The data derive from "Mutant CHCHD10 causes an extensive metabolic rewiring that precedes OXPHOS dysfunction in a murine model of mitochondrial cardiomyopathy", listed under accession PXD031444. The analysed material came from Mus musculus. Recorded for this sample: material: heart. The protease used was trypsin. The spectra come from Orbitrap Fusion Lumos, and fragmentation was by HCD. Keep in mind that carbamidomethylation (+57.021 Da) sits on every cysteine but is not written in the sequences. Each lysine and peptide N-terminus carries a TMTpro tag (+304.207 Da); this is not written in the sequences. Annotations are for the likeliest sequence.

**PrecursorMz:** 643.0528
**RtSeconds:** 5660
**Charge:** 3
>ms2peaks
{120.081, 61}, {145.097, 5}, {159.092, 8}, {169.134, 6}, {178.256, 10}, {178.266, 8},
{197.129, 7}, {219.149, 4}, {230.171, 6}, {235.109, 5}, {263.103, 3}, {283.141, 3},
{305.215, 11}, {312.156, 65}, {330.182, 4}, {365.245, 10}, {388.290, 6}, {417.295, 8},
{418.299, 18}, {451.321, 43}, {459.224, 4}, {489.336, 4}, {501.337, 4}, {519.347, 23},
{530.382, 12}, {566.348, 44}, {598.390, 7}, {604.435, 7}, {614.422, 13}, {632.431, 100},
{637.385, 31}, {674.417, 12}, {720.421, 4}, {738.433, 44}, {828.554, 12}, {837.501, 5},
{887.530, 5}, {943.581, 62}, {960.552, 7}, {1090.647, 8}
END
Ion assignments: 451.32 [y1 +K], 566.35 [y2 +D], 637.39 [y3 +A], 738.43 [y4 +T], 837.50 [y5 +V], 418.30 [b1 +I], 519.35 [b2 +T], 632.43 [b3 +L], 828.55 [b5 +PV], 943.58 [b6 +D], 1090.65 [b7 +F], 720.42 [y4-H2O], 501.34 [b2-H2O], 614.42 [b3-H2O], 604.44 [a3], 169.13 [int(PV-CO)], 197.13 [int(PV)], 235.11 [int(DF-CO)], 263.10 [int(DF)], 312.16 [int(PVD)], 459.22 [int(PVDF)], 120.08 [immonium F], 305.22 [whole tag]
Top candidate: ITLPVDFVTADK (near certain)
Formula: C77[13C]14H149N15[15N]4O25 | Monoisotopic mass: 1926.1323 Da | Precursor error: +2.2 ppm | Bonds covered: 10 of 11 | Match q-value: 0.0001 | Protein match: Phosphoglycerate kinase 1 (Pgk1, P09411) | Taxon: Mus musculus | Measured neutral mass: 1926.137 Da